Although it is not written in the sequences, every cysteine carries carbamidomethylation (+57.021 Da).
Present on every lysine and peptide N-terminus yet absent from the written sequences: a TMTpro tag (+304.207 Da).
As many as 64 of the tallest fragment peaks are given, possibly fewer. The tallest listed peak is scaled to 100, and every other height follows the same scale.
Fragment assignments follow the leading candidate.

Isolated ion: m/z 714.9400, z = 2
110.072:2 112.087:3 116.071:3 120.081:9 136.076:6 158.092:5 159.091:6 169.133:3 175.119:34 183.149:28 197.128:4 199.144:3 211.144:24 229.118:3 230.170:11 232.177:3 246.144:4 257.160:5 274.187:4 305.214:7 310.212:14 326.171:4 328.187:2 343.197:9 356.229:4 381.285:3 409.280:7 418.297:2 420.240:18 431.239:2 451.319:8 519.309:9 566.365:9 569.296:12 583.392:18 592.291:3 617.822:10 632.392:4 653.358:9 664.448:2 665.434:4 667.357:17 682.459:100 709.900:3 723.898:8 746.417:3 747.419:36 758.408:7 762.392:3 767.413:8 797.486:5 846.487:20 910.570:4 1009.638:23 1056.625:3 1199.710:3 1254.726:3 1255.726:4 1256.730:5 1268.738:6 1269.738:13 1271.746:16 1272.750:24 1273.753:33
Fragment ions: Imm-R-NH3 at 112.087, y1-NH3 at 158.092, VP-CO internal at 169.133, y1 at 175.119, PL-CO internal at 183.149, VP internal at 197.128, VV internal at 199.144, PL internal at 211.144, ID internal at 229.118, y2-NH3 at 257.160, y2 at 274.187, intact tag at 305.214, VPL internal at 310.212, VID internal at 328.187, y3-NH3 at 356.229, VPLV internal at 409.280, b1 at 420.240, b2 at 519.309, y5-NH3 at 566.365, y5 at 583.392, b3 at 632.392, y6-NH3 at 665.434, y6 at 682.459, b4 at 747.419, y7 at 797.486, b5 at 846.487, y8 at 910.570, y9 at 1009.638, b7 at 1056.625
Assignment: DVIDVPLVVR, confident, 99%
Mods: only the fixed ones | Formula: C59[13C]7H114N14[15N]2O18 | Precursor mass error: -1.3 ppm | Intensity explained: 60% | Neutral mass: 1427.865 Da | Residues the ladder does not order: P6-L7

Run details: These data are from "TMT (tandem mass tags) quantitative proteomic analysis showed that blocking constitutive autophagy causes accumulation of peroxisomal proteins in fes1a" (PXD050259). Sample source (organism): Arabidopsis thaliana. Experimental condition: material: seedlings; medium: MS solid medium. The protein sample was treated with trypsin for digestion. Mass spectrometer Q Exactive HF, fragmentation HCD.